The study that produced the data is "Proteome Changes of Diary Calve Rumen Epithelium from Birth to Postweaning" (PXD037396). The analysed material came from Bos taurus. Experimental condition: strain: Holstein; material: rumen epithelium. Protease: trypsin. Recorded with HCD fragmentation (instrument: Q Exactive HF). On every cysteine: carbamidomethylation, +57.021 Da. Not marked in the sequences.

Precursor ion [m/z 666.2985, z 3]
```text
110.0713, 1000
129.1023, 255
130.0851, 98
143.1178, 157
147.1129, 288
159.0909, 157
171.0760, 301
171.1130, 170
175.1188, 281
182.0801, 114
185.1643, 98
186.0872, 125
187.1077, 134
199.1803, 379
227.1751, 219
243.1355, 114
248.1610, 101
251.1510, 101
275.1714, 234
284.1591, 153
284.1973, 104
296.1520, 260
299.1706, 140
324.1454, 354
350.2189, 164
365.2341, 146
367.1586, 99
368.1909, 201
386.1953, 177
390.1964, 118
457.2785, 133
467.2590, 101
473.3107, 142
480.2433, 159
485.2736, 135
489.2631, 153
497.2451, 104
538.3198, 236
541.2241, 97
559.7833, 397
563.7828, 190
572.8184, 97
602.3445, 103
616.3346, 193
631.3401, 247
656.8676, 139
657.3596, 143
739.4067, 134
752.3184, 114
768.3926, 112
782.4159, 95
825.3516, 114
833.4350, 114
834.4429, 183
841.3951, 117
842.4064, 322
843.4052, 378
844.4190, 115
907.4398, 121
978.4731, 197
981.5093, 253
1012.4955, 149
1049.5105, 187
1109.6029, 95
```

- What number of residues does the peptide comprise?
  18 residues in total.

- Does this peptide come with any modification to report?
  No.

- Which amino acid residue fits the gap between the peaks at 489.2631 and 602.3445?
  The spacing comes out at 113.0814. That corresponds to leucine or isoleucine (L/I), residue mass 113.0841.

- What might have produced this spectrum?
  HWGITDDCGSEHLVDGAK
Probability correct: 99%

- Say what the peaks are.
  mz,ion
110.0713,imm. H
324.1454,b2
147.1129,y1
296.1520,a2
129.1023,y1-H2O
275.1714,y3
350.2189,internal HLV
159.0909,imm. W
489.2631,y5
1012.4955,y10
739.4067,y7
390.1964,y4
182.0801,b3-H2O++
825.3516,b7
752.3184,y14++
602.3445,y6
130.0851,y1-NH3